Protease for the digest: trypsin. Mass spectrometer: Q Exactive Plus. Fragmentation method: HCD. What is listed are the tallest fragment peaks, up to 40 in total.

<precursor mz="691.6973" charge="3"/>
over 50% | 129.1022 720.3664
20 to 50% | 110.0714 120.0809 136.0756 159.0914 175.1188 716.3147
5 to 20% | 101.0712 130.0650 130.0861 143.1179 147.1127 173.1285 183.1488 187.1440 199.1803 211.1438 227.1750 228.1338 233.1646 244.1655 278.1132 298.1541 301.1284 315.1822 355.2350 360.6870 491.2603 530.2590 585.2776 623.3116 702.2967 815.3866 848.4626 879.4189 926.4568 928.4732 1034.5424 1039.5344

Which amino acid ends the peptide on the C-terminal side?
R, arginine.

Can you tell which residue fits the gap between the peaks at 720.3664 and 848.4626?
A residue mass of 128.0950, that of lysine (K), matches the observed gap of 128.0962.

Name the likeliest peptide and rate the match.
AVYHNMPLIWKPGYLDR
Reliability: very high, 99%

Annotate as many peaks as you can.
y6	720.3664
immonium Y	136.0756
immonium W	159.0914
y1	175.1188
immonium H	110.0714
b6	716.3147
LI-CO internal	199.1803
y8	1034.5424
b8	926.4568
a2	143.1179
b5	585.2776
y7	848.4626
WK internal	315.1822
b9	1039.5344
y5	623.3116
PL-CO internal	183.1488
PL internal	211.1438
LI internal	227.1750
y6++	360.6870
YH internal	301.1284

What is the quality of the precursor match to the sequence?
The deviation from the calculated m/z of 691.6961 is +1.7 ppm.

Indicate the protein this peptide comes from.
Small ribosomal subunit protein mS27 (MRPS27, Q92552), residues 242 to 258.